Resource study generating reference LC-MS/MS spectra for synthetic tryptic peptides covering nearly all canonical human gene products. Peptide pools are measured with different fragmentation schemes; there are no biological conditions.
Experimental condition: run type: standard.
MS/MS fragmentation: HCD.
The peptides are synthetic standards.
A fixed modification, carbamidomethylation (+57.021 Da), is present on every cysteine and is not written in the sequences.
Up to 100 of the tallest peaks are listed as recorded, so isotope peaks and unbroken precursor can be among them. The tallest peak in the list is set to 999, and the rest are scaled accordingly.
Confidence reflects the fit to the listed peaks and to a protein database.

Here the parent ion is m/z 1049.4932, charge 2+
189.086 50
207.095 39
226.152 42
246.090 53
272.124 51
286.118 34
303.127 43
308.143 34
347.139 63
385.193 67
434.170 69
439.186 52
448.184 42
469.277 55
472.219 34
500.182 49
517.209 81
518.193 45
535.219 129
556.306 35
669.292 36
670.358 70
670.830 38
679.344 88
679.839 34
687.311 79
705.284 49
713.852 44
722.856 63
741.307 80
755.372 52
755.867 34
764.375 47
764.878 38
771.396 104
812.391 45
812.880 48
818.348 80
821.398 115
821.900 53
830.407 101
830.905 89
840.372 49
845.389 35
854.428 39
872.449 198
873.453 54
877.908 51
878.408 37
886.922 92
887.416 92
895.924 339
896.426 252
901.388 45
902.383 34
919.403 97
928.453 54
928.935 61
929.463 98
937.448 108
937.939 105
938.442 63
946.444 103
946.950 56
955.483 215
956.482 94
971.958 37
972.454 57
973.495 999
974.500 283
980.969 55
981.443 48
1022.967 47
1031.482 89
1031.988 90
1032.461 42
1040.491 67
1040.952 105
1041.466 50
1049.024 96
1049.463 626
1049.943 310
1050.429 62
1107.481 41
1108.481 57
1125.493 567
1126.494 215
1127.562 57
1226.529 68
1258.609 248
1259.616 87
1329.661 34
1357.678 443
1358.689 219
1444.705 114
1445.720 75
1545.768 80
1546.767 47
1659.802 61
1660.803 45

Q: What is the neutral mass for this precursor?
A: 2096.972 Da, which is the difference m/z − 1.00728 multiplied by 2.

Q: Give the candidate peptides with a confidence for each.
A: KPTAASNTTTPGMVSTNMTST
Posterior probability: 0.99

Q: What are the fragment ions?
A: 189.086 (y2-H2O+), 207.095 (y2+), 226.152 (b2+), 246.090 (internal-NM), 303.127 (internal-SNT), 308.143 (y3+), 347.139 (internal-TNM), 385.193 (internal-PGMV), 434.170 (internal-STNM), 439.186 (y4+), 448.184 (internal-TNMT), 469.277 (b5+), 472.219 (internal-PGMVS), 535.219 (y5-H2O+), 556.306 (b6+), 670.358 (b7+), 670.830 (b14-NH3++), 679.344 (b14++), 679.839 (b14++ isotope), 713.852 (b15-H2O++), 722.856 (b15++), 741.307 (y7+), 764.375 (b16-H2O++), 764.878 (b16-H2O++ isotope), 771.396 (b8+), 821.398 (b17-H2O++), 821.900 (b17-H2O++ isotope), 830.407 (b17++), 830.905 (b17++ isotope), 840.372 (y8+), 854.428 (b9-H2O+), 872.449 (b9+), 873.453 (b9+ isotope), 886.922 (b18-H2O++), 887.416 (b18-H2O++ isotope), 895.924 (b18++), 896.426 (b18++ isotope), 937.448 (b19-H2O++), 946.444 (b19++), 946.950 (b19++ isotope), 955.483 (b10-H2O+), 956.482 (b10-H2O+ isotope), 973.495 (b10+), 974.500 (b10+ isotope), 980.969 (b20-H2O++), 981.443 (b20-NH3++), 1040.491 (prec-H2O++), 1107.481 (y11-H2O+), 1108.481 (y11-NH3+), 1125.493 (y11+), 1126.494 (y11+ isotope), 1127.562 (b12+), 1226.529 (y12+), 1258.609 (b13+), 1259.616 (b13+ isotope), 1357.678 (b14+), 1358.689 (b14+ isotope), 1444.705 (b15+), 1445.720 (b15+ isotope), 1545.768 (b16+), 1546.767 (b16+ isotope), 1659.802 (b17+), 1660.803 (b17+ isotope)

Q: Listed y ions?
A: y2, y3, y4, y7, y8, y11 and y12.

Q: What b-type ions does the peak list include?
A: b2, b5, b6, b7, b8, b9, b10, b12, b13, b14, b15, b16, b17, b18 and b19.

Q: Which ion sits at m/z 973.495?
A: At m/z 973.495: b10+, corresponding to the first 10 residues (KPTAASNTTT), charge 1+.